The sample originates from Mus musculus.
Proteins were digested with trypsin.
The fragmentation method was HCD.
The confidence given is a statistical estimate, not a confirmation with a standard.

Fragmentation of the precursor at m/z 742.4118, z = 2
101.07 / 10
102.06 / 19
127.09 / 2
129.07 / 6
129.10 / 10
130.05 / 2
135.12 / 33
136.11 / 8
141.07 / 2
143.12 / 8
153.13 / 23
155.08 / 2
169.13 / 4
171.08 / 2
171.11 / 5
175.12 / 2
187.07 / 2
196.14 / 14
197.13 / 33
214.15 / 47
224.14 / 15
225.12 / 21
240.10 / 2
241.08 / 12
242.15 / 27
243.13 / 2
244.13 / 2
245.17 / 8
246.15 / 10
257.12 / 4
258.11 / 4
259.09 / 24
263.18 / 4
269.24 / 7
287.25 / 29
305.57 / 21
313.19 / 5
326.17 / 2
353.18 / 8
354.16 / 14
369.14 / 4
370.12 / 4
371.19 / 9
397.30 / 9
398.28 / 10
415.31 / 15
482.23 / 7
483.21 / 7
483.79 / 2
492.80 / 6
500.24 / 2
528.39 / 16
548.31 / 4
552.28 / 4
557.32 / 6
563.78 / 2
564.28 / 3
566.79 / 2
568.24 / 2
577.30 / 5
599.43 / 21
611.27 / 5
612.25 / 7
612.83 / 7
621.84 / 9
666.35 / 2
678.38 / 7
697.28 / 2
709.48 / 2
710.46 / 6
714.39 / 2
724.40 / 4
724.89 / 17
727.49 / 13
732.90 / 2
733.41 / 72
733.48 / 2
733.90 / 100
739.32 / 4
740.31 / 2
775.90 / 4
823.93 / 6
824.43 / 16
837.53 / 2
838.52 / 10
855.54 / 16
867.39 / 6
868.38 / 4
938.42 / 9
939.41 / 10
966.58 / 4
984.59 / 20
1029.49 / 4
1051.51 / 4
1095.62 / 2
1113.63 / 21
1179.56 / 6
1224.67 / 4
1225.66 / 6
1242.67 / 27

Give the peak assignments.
[(153.13, "y1 +K[Label:13C(6)]"), (287.25, "y2 +K[Label:13C(6)]"), (415.31, "y3 +Q"), (528.39, "y4 +L"), (599.43, "y5 +A"), (727.49, "y6 +Q"), (855.54, "y7 +Q"), (984.59, "y8 +E"), (492.80, "y8++"), (1113.63, "y9 +E"), (557.32, "y9++"), (1242.67, "y10 +E"), (621.84, "y10++"), (678.38, "y11++ +L"), (242.15, "b2 +QL"), (371.19, "b3 +E"), (500.24, "b4 +E"), (666.35, "b11++"), (135.12, "y1-H2O"), (136.11, "y1-NH3"), (269.24, "y2-H2O"), (397.30, "y3-H2O"), (398.28, "y3-NH3"), (710.46, "y6-NH3"), (838.52, "y7-NH3"), (966.58, "y8-H2O"), (483.79, "y8-H2O++"), (1095.62, "y9-H2O"), (548.31, "y9-H2O++"), (1224.67, "y10-H2O"), (612.83, "y10-H2O++"), (224.14, "b2-H2O"), (225.12, "b2-NH3"), (353.18, "b3-H2O"), (354.16, "b3-NH3"), (482.23, "b4-H2O"), (483.21, "b4-NH3"), (611.27, "b5-H2O"), (612.25, "b5-NH3"), (739.32, "b6-H2O"), (740.31, "b6-NH3"), (867.39, "b7-H2O"), (938.42, "b8-H2O"), (939.41, "b8-NH3"), (1051.51, "b9-H2O"), (1179.56, "b10-H2O"), (101.07, "a1"), (214.15, "a2"), (733.41, "prec-H2O++"), (733.90, "prec-NH3++"), (240.10, "int EQ-H2O"), (241.08, "int EE-H2O"), (243.13, "int LE"), (257.12, "int QQ"), (258.11, "int EQ"), (259.09, "int EE"), (263.18, "int QK[Label:13C(6)]"), (313.19, "int QAL"), (102.06, "Imm-E"), (1225.66, "y10-H2O isotope")]

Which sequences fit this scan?
QLEEEQQALQK[Label:13C(6)]K[Label:13C(6)]
How sure: 99%

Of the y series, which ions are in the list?
y1, y2, y3, y4, y5, y6, y7, y8, y9, y10 and y11.

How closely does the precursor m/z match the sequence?
theoretical_mz=742.4113; error=+0.7 ppm.

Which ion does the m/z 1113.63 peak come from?
The annotation at m/z 1113.63 is y9, which stands for the last 9 residues (EEQQALQKK), charge 1+.